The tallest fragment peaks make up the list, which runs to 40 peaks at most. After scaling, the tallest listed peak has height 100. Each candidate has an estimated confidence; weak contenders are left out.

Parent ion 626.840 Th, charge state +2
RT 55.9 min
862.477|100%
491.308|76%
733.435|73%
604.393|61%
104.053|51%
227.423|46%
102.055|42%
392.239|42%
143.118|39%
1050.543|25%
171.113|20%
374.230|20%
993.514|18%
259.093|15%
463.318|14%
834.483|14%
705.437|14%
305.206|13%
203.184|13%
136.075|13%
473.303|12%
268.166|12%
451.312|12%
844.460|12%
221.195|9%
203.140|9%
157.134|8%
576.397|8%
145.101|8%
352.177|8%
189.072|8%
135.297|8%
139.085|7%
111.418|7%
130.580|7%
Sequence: (itraq8)-SVLEEMGLA
Posterior probability: 0.99
Other candidates: none in contention
Modifications: an iTRAQ 8-plex tag on the N-terminus
Theoretical neutral mass: 1251.6687 Da
Intensity explained: 76%
Bond coverage: 7 of 8
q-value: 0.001
Precursor neutral mass: 1251.665 Da
Peak identities:
mz,ion
102.055,imm E
104.053,imm M
143.118,internal GL-CO
171.113,internal GL
203.140,y2
259.093,internal EE
392.239,b1
463.318,a2
473.303,b2-H2O
491.308,b2
576.397,a3
604.393,b3
705.437,a4
733.435,b4
834.483,a5
844.460,b5-H2O
862.477,b5
993.514,b6
1050.543,b7

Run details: Sample from Capra hircus. Sample details: strain: Anhui white goat; material: ovary; itraq mix: prepubertal and pubertal ovaries. Protein digestion was performed with trypsin. The measurements were made on Q Exactive HF.